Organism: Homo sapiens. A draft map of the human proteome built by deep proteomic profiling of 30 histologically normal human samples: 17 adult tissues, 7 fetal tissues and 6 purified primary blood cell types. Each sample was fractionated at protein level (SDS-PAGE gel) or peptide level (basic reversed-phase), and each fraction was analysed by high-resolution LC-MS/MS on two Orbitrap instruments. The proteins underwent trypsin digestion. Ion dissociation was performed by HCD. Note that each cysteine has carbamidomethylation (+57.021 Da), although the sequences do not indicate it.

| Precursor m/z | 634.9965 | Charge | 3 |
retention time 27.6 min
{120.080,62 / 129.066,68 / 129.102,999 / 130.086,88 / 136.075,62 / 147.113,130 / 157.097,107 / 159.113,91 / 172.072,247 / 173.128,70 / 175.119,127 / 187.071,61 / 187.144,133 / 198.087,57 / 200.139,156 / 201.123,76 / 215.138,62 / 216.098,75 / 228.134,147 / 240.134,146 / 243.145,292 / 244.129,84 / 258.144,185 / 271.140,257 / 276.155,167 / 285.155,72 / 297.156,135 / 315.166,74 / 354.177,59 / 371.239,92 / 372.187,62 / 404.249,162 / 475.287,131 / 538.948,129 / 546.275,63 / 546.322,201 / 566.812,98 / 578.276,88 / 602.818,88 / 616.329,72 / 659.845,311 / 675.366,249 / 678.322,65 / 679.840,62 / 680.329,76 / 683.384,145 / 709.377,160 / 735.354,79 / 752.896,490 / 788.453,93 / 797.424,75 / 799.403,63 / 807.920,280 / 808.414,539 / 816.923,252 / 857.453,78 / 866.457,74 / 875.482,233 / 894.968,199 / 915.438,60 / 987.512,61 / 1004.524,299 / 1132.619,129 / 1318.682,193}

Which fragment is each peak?
147.113 (y1), 276.155 (y2), 404.249 (y3), 475.287 (y4), 546.322 (y5), 675.366 (y6), 788.453 (y7), 875.482 (y8), 1004.524 (y9), 1132.619 (y10), 566.812 (y10(2+)), 1318.682 (y12), 659.845 (y12(2+)), 709.377 (y13(2+)), 752.896 (y14(2+)), 816.923 (y15(2+)), 866.457 (y16(2+)), 894.968 (y17(2+)), 172.072 (b2), 271.140 (b3), 129.102 (y1-H2O), 130.086 (y1-NH3), 258.144 (y2-H2O), 807.920 (y15-H2O(2+)), 808.414 (y15-NH3(2+)), 857.453 (y16-H2O(2+)), 243.145 (a3), 157.097 (internal-GV), 173.128 (internal-SL-CO), 187.071 (internal-GE), 198.087 (internal-QS-H2O), 200.139 (internal-AK), 201.123 (internal-SL), 216.098 (internal-QS), 228.134 (internal-VQ), 244.129 (internal-SVG), 285.155 (internal-GVQ), 297.156 (internal-VQS-H2O), 315.166 (internal-VQS), 372.187 (internal-GVQS)

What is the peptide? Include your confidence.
{"[Carbamyl]-AGVQSVGEKESLEAAKEK": "confident, 99%"}

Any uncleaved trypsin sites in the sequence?
The enzyme failed to cut after K9 and K16, giving a count of 2.